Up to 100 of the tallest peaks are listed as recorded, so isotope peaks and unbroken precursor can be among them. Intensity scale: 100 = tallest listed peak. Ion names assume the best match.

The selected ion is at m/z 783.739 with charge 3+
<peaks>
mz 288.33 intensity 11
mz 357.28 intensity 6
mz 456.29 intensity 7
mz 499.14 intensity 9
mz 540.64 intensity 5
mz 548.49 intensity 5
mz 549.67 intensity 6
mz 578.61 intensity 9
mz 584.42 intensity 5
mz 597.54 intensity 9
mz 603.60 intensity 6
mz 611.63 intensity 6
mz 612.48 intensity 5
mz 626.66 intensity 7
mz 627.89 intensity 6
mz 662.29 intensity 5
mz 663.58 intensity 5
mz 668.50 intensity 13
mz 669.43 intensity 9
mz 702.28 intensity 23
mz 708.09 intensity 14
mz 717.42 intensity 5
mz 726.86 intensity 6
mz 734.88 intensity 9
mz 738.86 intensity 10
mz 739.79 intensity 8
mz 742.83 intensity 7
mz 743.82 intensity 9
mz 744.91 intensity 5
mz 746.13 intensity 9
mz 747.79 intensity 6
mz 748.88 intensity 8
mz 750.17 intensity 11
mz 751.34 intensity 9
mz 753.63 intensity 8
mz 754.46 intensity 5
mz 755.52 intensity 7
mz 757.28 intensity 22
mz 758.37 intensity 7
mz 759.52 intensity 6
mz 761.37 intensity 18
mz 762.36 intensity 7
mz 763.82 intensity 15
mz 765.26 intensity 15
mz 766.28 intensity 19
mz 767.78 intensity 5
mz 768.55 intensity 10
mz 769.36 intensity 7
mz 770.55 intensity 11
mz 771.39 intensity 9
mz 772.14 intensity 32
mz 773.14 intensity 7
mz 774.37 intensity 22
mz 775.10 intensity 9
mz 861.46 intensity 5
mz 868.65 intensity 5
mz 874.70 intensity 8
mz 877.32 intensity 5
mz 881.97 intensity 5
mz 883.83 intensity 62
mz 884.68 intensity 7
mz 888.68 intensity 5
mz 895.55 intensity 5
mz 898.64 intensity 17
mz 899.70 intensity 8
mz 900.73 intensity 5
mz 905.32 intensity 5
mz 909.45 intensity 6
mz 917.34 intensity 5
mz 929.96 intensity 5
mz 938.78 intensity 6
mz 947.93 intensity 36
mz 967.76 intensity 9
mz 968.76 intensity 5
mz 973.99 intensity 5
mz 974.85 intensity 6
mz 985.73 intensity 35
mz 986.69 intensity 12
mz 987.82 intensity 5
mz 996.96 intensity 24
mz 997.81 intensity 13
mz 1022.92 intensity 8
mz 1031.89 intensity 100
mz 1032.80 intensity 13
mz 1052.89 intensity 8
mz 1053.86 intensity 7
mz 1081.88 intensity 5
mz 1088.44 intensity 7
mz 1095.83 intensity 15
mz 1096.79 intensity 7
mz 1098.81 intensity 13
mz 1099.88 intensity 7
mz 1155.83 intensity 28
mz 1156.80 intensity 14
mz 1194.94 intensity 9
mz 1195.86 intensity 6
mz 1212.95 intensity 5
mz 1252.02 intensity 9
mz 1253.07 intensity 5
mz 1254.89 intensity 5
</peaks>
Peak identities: 288.33: y2; 540.64: y4; 597.54: y5; 668.50: y6; 898.64: y8; 985.73: y9; 1098.81: y10; 1155.83: y11; 578.61: y11^2+; 1254.89: y12; 883.83: y17^2+; 947.93: y18^2+; 708.09: y20^3+; 357.28: b3; 768.55: b7; 499.14: b9^2+; 1095.83: b10; 1194.94: b11; 1252.02: b12; 726.86: b14^2+; 877.32: b17^2+; 1031.89: b20^2+; 1088.44: b21^2+; 967.76: y9-18; 663.58: b6-18; 1022.92: b20-18^2+; 996.96: b9 or y19^2+; 899.70: y8 isotope; 968.76: y9-18 isotope; 986.69: y9 isotope; 1096.79: b10 isotope; 1099.88: y10 isotope; 1156.80: y11 isotope; 1195.86: b11 isotope; 1253.07: b12 isotope
Candidates:
1. LDQVKPSVEVVGLSDDAGHDLR 99%
Bond coverage: 16 of 21 | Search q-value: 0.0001 | Neutral mass: 2348.195 Da | Order taken from the database: L1-D2, P6-S7, V8-E9, H19-D20

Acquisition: Origin (species): Selaginella moellendorffii. Sample conditions: run type: fraction series; material: green tissue; extract: native protein extract, size exclusion chromatography; fraction: SEC fraction 20. The enzyme used for digestion was trypsin. What were the spectra measured on? Orbitrap Fusion Lumos. The fragment scans are low resolution (about ±0.5 m/z).